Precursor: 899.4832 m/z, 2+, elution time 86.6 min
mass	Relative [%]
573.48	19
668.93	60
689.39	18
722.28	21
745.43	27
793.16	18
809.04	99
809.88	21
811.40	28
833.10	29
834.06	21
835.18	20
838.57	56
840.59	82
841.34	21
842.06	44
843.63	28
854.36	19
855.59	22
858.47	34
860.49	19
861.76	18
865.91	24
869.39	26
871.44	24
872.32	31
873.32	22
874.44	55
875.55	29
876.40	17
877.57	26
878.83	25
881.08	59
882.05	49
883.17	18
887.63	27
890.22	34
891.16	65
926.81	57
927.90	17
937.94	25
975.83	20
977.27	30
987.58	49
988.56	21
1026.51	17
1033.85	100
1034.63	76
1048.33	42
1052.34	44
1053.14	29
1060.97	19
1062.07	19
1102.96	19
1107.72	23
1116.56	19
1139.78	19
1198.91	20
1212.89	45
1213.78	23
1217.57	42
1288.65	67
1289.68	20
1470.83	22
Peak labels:
ion	m/z
y7+	745.43
y8+	874.44
y9+	987.58
y10+	1116.56
y11+	1217.57
y12+	1288.65
b8+	811.40
precursor-H2O++	890.22
y8+ iso1	875.55
y9+ iso1	988.56
y12+ iso1	1289.68
ID: IPAEVATEIETAVADLR
Probability: 90%
PTMs: none
Formula: C78H132N20O28
Monoisotopic mass: 1796.9520 Da
Precursor mass error: -0.1 ppm
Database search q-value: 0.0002
Order taken from the database: I1-V5, T11-R17

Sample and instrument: Enzyme: trypsin. Ion dissociation was performed by CID. Expect fragment mass errors of up to 0.5 m/z.